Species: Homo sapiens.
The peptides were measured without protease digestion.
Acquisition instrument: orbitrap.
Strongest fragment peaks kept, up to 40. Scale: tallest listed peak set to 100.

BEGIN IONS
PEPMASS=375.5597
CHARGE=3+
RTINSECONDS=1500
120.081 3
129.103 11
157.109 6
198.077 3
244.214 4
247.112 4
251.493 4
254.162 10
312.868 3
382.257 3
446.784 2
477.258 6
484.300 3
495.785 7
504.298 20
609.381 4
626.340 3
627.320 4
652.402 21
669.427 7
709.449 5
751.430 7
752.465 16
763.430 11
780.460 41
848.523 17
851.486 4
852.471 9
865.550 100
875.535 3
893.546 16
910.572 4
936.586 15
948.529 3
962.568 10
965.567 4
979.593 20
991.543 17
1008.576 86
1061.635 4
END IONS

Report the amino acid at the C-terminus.
V, that is, valine.

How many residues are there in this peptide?
Residues: 10.

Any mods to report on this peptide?
None to report.

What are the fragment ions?
254.162 [b_2 +RP]; 382.257 [b_3 +K]; 652.402 [b_6 +GGR]; 780.460 [b_7 +Q]; 893.546 [b_8 +I]; 504.298 [b_9(2+) +N]; 763.430 [b_7-17]; 875.535 [b_8-18]; 495.785 [b_9-17(2+)]; 752.465 [a_7]; 865.550 [a_8]

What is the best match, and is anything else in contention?
RPKGGRQINV
Probability correct: 99%
Lower-ranked matches: -

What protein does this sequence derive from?
Collagen alpha-3(VI) chain (COL6A3, P12111), residues 1303 to 1312.

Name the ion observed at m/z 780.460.
The ion observed at m/z 780.460 is b_7. It represents the first 7 residues (RPKGGRQ), charge 1+.

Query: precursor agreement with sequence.
Against the calculated m/z of 375.5598, the error is -0.1 ppm.